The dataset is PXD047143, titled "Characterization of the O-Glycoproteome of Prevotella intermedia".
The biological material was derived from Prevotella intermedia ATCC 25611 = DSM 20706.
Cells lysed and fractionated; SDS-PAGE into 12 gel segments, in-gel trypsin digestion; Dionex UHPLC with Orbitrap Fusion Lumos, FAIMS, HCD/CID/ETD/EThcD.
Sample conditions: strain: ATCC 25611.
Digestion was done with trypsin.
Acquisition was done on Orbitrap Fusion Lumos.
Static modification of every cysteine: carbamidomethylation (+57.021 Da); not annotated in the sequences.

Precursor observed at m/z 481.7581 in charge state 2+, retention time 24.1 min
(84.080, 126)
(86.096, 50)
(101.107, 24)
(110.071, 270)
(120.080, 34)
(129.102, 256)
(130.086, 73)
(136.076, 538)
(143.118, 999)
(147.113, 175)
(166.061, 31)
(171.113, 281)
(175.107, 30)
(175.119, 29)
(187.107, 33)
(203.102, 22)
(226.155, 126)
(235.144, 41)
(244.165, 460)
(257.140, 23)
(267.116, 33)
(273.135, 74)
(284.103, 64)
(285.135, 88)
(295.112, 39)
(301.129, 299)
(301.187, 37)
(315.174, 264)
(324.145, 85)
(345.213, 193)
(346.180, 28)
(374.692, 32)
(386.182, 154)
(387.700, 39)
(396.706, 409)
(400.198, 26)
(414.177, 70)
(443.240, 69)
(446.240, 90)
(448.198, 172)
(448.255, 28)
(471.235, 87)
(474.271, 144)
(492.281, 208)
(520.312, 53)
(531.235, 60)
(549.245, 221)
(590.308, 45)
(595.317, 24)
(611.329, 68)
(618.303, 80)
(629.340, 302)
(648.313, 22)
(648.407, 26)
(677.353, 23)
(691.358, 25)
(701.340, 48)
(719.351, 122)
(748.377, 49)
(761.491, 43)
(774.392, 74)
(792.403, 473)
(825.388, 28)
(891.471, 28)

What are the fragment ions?
imm K-NH3	84.080
imm K	101.107
imm H	110.071
imm F	120.080
y1-H2O	129.102
y1-NH3	130.086
imm Y	136.076
a2	143.118
y1	147.113
b2	171.113
y2-H2O	226.155
y2	244.165
int(HF-CO)	257.140
int(YH-CO)	273.135
int(HF)	285.135
int(YH)	301.129
y5 2+	315.174
y3	345.213
int(HFT)	386.182
y6-H2O 2+	387.700
y6 2+	396.706
int(VYH)	400.198
a4	443.240
y7 2+	446.240
int(YHF)	448.198
b4	471.235
y4-H2O	474.271
y4	492.281
int(YHFT)	549.245
a5	590.308
y5-H2O	611.329
b5	618.303
y5	629.340
a6	691.358
b6-H2O	701.340
b6	719.351
y6-H2O	774.392
y6	792.403
y7	891.471

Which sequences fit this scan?
  AVYHFTPK, probability 0.99